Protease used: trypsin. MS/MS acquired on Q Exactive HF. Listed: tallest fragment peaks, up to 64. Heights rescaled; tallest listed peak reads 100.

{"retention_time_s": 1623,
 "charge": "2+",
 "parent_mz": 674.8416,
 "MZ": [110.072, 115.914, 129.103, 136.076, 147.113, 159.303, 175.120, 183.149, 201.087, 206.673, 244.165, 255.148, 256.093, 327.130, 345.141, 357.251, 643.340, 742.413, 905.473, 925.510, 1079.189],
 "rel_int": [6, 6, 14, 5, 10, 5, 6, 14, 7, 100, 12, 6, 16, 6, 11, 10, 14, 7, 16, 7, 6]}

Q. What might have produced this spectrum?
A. {"GSEAVYVGDNPIK": "99%"}

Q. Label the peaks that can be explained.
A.
905.473: y8
256.093: b3-H2O
643.340: y6
129.103: y1-H2O
345.141: b4
357.251: y3
147.113: y1
742.413: y7
327.130: b4-H2O
136.076: imm Y

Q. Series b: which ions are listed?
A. b4.

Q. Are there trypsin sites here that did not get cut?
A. Zero missed sites.

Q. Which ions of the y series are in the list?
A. y1, y3, y6, y7 and y8.